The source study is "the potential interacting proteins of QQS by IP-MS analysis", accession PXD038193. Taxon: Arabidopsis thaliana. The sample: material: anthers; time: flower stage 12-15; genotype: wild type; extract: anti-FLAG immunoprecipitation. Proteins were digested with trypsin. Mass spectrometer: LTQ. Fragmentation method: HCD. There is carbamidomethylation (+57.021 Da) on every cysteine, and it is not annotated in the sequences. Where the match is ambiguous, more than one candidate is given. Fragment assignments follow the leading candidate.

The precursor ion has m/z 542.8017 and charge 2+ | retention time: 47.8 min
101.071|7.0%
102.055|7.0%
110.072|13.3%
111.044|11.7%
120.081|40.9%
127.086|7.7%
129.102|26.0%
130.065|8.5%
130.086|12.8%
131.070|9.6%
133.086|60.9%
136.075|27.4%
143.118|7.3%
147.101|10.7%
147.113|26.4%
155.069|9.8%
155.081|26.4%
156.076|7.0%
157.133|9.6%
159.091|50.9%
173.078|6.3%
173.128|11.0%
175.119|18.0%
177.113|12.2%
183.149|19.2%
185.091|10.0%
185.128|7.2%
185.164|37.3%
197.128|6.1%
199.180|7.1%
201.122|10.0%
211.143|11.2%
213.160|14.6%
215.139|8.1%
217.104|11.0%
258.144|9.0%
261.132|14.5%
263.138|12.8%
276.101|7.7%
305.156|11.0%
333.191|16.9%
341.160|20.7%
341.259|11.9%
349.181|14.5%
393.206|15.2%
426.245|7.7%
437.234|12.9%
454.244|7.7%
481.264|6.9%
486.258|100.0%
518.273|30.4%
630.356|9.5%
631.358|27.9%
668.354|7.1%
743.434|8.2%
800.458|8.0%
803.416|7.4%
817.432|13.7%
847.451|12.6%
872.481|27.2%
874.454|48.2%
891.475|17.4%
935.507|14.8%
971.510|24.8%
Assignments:
y1	147.11
y2	333.19
y4	518.27
y5	631.36
y6	817.43
y7	874.45
y8	971.51
y8(2+)	486.26
b2	211.14
b4	454.24
y1-H2O	129.10
y1-NH3	130.09
a2	183.15
int. PGW	341.16
immonium Q	101.07
immonium W	159.09
Putative IDs: {"IPGWLGQWK": "secure, 99%"}
Order taken from the database: G6-Q7